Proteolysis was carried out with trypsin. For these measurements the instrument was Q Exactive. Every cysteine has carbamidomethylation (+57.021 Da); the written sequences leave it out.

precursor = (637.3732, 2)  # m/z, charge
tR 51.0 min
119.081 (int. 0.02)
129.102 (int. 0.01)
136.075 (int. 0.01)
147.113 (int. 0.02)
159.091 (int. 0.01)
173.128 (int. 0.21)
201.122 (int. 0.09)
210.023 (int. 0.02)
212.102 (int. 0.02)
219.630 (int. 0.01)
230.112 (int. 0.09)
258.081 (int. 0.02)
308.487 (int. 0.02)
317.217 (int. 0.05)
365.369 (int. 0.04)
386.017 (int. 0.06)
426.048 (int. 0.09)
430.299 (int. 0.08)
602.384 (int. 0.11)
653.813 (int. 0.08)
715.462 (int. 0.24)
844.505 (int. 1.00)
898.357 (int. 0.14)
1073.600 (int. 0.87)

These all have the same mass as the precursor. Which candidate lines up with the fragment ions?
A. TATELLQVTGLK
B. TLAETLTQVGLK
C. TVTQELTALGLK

C; TVTQELTALGLK.

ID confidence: 99%
Annotated peaks: 147.113 (y1 +K); 317.217 (y3 +GL); 430.299 (y4 +L); 602.384 (y6 +TA); 715.462 (y7 +L); 844.505 (y8 +E); 1073.600 (y10 +TQ); 201.122 (b2 +TV); 129.102 (y1-H2O); 173.128 (a2); 212.102 (internal-TQ-H2O); 230.112 (internal-TQ)